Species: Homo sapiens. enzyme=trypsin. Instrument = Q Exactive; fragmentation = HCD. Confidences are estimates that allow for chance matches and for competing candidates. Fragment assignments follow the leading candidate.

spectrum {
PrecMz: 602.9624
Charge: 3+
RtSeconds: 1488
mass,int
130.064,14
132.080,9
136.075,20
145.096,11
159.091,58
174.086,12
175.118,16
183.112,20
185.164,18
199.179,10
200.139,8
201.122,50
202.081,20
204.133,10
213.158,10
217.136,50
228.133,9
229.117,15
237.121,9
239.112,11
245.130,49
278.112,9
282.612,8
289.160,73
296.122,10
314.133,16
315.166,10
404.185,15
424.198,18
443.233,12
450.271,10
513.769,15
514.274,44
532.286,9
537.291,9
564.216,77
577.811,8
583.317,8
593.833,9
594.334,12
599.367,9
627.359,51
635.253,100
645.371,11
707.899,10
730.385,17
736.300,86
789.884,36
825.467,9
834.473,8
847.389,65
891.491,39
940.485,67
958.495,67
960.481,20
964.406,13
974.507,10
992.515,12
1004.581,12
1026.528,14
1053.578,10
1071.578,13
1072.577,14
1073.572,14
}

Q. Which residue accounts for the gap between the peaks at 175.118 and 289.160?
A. Subtraction gives 114.042, which matches the residue mass of asparagine (N) (114.043).

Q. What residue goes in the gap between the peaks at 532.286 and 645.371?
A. Subtraction gives 113.085, which matches the residue mass of leucine or isoleucine (L/I) (113.084).

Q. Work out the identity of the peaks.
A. 175.118 is y1 | 289.160 is y2 | 404.185 is y3 | 564.216 is y4 | 282.612 is y4²⁺ | 635.253 is y5 | 736.300 is y6 | 964.406 is y8 | 789.884 is y13²⁺ | 229.117 is b2 | 532.286 is b4 | 645.371 is b5 | 958.495 is b8 | 1071.578 is b9 | 514.274 is b4-H2O | 627.359 is b5-H2O | 940.485 is b8-H2O | 577.811 is b10-H2O²⁺ | 201.122 is a2 | 296.122 is int. PTD-H2O | 314.133 is int. PTD | 1072.577 is b9 isotope | 1073.572 is b9 2nd isotope

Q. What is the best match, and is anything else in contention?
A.
* EVFRLPTDLTAC(cam)DNR (secure)

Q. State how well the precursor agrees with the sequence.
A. Expected m/z 602.9650; deviation -4.2 ppm.

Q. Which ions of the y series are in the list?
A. y1, y2, y3, y4, y5, y6, y8 and y13.

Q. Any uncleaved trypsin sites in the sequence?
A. 1 missed: after R4.

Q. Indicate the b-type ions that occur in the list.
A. b2, b4, b5, b8 and b9.